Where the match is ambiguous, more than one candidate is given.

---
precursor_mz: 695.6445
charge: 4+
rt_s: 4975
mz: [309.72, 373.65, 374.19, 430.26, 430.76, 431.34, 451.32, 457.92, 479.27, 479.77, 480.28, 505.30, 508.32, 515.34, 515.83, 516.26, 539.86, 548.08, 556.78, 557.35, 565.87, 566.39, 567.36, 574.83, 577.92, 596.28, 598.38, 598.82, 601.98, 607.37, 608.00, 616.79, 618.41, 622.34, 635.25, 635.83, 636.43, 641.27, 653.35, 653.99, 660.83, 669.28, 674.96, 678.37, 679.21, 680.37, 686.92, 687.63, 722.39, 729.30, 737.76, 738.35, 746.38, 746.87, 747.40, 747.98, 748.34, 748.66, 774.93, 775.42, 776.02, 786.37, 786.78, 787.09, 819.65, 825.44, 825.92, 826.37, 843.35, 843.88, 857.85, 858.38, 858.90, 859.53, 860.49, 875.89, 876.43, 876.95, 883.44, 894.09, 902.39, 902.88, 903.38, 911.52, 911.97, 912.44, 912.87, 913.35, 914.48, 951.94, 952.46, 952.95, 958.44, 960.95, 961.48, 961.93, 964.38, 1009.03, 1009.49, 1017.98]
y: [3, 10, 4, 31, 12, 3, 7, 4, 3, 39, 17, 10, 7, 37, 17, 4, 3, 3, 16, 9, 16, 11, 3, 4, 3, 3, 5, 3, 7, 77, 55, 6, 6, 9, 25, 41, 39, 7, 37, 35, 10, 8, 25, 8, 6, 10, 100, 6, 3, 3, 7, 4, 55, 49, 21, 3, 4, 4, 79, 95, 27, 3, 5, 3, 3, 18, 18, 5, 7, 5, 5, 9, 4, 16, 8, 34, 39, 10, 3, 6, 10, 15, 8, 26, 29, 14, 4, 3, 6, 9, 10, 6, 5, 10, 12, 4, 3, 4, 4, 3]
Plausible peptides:
1. (+304.21)-AEIQIVATTGWPQATIGPVRPGGR (confidence 99%)
Molecular formula: C118[13C]7H204N34[15N]2O35 | Calculated mass: 2778.5465 Da | Mass error: +0.8 ppm | Residues the ladder does not order: A1-E2, Q4-I5, P12-G17, P18-R24
Assigned peaks:
| m/z | ion |
|---|---|
| 775.42 | y15++ |
| 608.00 | y18+++ |
| 746.87 | y14++ |
| 876.43 | y17++ |
| 653.35 | y13++ |
| 911.97 | y18++ |
| 825.44 | y16++ |
| 859.53 | b5+ |
| 961.48 | y19++ |
| 505.30 | b2+ |
| 860.49 | b5+ 13C |
| 618.41 | b3+ |
| 958.44 | b6+ |
| 738.35 | y7+ |

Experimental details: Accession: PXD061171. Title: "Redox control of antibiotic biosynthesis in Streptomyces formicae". Sample organism: Streptomyces formicae. Recorded for this sample: material: whole-cell biomass; medium: SFM agar; time: 5 days growth. Enzyme used for proteolysis: trypsin. Instrument: Orbitrap Eclipse, CID. Expect fragment mass errors of up to 0.5 m/z.